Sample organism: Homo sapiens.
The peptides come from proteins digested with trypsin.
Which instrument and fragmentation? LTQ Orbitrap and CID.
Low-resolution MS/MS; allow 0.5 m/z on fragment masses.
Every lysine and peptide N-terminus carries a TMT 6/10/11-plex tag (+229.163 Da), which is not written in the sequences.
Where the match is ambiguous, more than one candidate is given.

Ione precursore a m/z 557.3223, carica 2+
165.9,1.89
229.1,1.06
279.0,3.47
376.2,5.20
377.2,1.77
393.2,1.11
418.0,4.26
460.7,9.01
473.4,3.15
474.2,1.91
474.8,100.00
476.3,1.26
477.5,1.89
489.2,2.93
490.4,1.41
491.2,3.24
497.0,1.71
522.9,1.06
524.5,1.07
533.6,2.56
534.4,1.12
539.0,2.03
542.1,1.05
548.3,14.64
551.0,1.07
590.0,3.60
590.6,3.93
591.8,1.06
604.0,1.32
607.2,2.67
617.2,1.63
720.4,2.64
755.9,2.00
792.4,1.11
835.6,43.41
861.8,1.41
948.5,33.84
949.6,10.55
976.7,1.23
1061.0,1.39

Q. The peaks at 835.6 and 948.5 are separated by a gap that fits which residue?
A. With a residue mass of 113.1, leucine or isoleucine (L/I) matches the gap of 112.9.

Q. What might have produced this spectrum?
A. YLTLDIF
Estimated confidence: firm, 98%
Also possible: n/a

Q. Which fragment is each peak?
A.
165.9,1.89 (?)
229.1,1.06 (?)
279.0,3.47 (y_2)
376.2,5.20 (y_3-H2O)
377.2,1.77 (y_3-H2O iso1)
393.2,1.11 (?)
418.0,4.26 (?)
460.7,9.01 (?)
473.4,3.15 (?)
474.2,1.91 (?)
474.8,100.00 (?)
476.3,1.26 (?)
477.5,1.89 (?)
489.2,2.93 (?)
490.4,1.41 (?)
491.2,3.24 (?)
497.0,1.71 (?)
522.9,1.06 (?)
524.5,1.07 (?)
533.6,2.56 (?)
534.4,1.12 (?)
539.0,2.03 (?)
542.1,1.05 (?)
548.3,14.64 (precursor-H2O++)
551.0,1.07 (?)
590.0,3.60 (?)
590.6,3.93 (?)
591.8,1.06 (?)
604.0,1.32 (?)
607.2,2.67 (b_3)
617.2,1.63 (?)
720.4,2.64 (b_4)
755.9,2.00 (?)
792.4,1.11 (?)
835.6,43.41 (b_5)
861.8,1.41 (?)
948.5,33.84 (b_6)
949.6,10.55 (b_6 iso1)
976.7,1.23 (?)
1061.0,1.39 (?)

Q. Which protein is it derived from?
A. Aldo-keto reductase family 1 member C1 (AKR1C1, Q04828), residues 305 to 311 (other genes whose proteins hold it: 1).